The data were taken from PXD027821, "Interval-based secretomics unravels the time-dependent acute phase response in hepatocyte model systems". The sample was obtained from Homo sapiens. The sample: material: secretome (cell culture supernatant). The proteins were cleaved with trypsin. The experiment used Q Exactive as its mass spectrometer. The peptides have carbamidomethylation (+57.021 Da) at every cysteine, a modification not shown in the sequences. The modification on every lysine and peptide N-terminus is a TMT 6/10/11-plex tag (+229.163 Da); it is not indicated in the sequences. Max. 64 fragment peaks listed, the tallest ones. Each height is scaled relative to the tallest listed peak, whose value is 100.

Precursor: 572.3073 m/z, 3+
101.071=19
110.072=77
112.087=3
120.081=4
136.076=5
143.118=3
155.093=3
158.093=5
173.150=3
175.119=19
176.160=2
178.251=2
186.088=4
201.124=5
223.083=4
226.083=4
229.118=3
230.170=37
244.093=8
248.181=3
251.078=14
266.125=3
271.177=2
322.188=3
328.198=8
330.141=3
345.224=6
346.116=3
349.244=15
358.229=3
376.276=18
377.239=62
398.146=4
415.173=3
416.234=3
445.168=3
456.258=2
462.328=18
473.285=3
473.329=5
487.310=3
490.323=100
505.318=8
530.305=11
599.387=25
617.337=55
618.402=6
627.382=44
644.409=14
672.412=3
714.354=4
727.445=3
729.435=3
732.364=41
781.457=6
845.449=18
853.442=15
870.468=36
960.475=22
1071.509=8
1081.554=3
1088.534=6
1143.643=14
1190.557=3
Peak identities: 490.323 b2, 110.072 imm(H), 377.239 b1, 617.337 y6, 627.382 b3, 732.364 y7, 230.170 tag ion, 870.468 b5, 599.387 a3, 960.475 y9, 175.119 y1, 101.071 imm(Q), 845.449 y8, 462.328 a2, 853.442 b5-NH3, 349.244 a1, 530.305 y5, 328.198 y3-NH3, 1071.509 y10-NH3, 244.093 QD internal, 1088.534 y10, 345.224 y3, 158.093 y1-NH3, 201.124 DI-CO internal, 120.081 imm(F), 714.354 b11^2, 186.088 GQ internal, 330.141 SGQG internal, 1081.554 b7-NH3, 112.087 imm(R-NH3), 473.285 y4, 266.125 HQ internal, 229.118 DI internal, 456.258 y4-NH3, 271.177 y2-NH3
Candidates, best first:
* FLHQDIDSGQGIR, 0.99
Elemental formula: C72[13C]4H120N21[15N]O23
Calculated monoisotopic mass: 1713.9001 Da
Intensity explained: 82%
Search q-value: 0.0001
Protein: Cation-independent mannose-6-phosphate receptor (IGF2R, P11717)
Residues: 1053-1065
Taxon: Homo sapiens